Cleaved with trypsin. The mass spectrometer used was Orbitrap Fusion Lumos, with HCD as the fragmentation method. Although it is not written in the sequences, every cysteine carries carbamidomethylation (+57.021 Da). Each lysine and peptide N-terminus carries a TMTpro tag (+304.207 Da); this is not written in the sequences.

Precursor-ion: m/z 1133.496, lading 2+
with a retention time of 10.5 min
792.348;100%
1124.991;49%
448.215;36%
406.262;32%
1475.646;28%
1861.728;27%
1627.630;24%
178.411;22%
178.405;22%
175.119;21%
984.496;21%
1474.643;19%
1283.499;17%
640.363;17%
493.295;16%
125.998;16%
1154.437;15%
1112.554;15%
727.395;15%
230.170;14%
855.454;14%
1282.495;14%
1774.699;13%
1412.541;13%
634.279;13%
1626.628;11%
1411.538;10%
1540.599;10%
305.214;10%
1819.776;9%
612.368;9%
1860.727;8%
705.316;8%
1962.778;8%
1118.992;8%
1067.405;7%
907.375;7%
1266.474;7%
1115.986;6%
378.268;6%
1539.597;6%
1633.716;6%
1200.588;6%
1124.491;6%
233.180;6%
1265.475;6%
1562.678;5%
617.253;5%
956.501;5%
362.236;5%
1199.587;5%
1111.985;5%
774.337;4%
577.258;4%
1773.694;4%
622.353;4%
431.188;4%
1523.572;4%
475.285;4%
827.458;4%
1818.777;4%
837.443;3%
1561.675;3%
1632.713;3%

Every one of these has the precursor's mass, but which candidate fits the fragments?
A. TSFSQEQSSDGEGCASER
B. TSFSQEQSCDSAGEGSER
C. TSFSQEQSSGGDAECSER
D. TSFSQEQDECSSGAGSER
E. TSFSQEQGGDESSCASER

TSFSQEQSCDSAGEGSER, candidate B. Per candidate, the matched b and y ions number 17 for A, 27 for B, 17 for C, 17 for D and 15 for E.

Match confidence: 99%
Assigned peaks: {"792.35": "y8", "1124.99": "precursor-NH3²⁺", "448.22": "y4", "406.26": "b1", "1475.65": "b10 iso1", "175.12": "y1", "984.50": "b6", "1474.64": "b10", "1283.50": "y12 iso1", "640.36": "b3", "493.30": "b2", "1154.44": "y11", "1112.55": "b7", "727.40": "b4", "855.45": "b5", "1282.50": "y12", "1412.54": "y13 iso1", "634.28": "y6", "1626.63": "y15", "1411.54": "y13", "1540.60": "y14 iso1", "305.21": "tag ion", "612.37": "a3", "1860.73": "y17", "705.32": "y7", "1067.41": "y10", "907.38": "y9", "1266.47": "y12-NH3 iso1", "378.27": "a1", "1539.60": "y14", "1633.72": "b12 iso1", "1200.59": "b8 iso1", "1124.49": "precursor-H2O²⁺", "1265.48": "y12-NH3", "1562.68": "b11 iso1", "617.25": "y6-NH3", "956.50": "a6", "1199.59": "b8", "774.34": "y8-H2O", "577.26": "y5", "1773.69": "y16", "622.35": "b3-H2O", "431.19": "y4-NH3", "475.29": "b2-H2O", "827.46": "a5", "1818.78": "b14", "837.44": "b5-H2O", "1561.68": "b11", "1632.71": "b12"}